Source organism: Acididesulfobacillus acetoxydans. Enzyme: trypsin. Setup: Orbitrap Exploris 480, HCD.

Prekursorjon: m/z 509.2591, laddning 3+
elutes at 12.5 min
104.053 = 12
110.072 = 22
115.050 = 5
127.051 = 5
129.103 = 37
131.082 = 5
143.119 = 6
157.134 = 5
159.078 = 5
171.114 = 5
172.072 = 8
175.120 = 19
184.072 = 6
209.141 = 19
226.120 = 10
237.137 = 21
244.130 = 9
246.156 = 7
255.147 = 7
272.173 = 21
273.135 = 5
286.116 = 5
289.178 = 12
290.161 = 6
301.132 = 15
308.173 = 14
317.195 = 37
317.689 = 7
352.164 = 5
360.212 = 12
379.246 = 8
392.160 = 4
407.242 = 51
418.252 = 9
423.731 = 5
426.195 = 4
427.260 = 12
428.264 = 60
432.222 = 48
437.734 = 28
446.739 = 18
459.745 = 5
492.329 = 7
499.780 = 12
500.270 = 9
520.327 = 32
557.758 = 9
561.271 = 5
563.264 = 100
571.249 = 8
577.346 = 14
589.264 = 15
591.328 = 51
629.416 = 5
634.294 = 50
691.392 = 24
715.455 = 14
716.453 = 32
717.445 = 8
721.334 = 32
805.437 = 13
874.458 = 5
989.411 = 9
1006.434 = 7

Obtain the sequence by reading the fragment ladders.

Since the precursor at m/z 509.2591 has charge 3+, its neutral mass is 1524.755 Da.

y ladder, read from the C-terminal end, beginning with water plus a proton (19.018):
y1 175.120: +156.102 = R
y2 246.156: +71.036 = A
y3 317.195: +71.039 = A
y4 432.222: +115.027 = D
y5 563.264: +131.042 = M
y7 721.334: +158.070 = a gap that fits A + S, or G + T (order open)
y? 1006.434: +285.100 = a gap, not read here
Taking the last y ion from MH+ leaves 519.33 = a gap, not read here

b ladder as read from the N-terminus, with a proton (1.007) as the base:
b2 237.137: +236.130 = a gap that fits H + V (order open)
b3 308.173: +71.036 = A
b4 407.242: +99.069 = V
b5 520.327: +113.085 = L/I
b6 577.346: +57.019 = G
b? 691.392: +114.046 = a mass that would fit N, or G + G
b? 805.437: +114.045 = N

Result: <236.130>AVLG<114.046>N<158.070>MDAAR, incomplete where a mass is shown. Any L could be I.

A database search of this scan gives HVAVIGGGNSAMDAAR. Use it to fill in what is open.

Gap 236.130 -> HV (236.127)
Gap 114.046 -> GG (114.043)
Gap 158.070 -> SA (158.069)
Peptide mass: 1524.747 Da (calculated).

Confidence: very strong
Identified fragments: y5 at 563.264 | b4 at 407.242 | y4 at 432.222 | y3 at 317.195 | y7 at 721.334 | b5 at 520.327 | b10-H2O²⁺ at 437.734 | b8 at 691.392 | imm(H) at 110.072 | b2 at 237.137 | y1 at 175.120 | a2 at 209.141 | b10²⁺ at 446.739 | b3 at 308.173 | b6 at 577.346 | b9 at 805.437 | imm(M) at 104.053 | b6²⁺ at 289.178 | y11-NH3 at 989.411 | int(GN) at 172.072 | a4 at 379.246 | y11 at 1006.434 | b7²⁺ at 317.689 | a5 at 492.329 | y2 at 246.156 | b3-H2O at 290.161 | int(VA-CO) at 143.119 | int(SA-CO) at 131.082 | b10-H2O at 874.458 | int(VA) at 171.114 | y7-H2O²⁺ at 352.164 | int(GG) at 115.050 | int(GGGN) at 286.116 | int(SA) at 159.078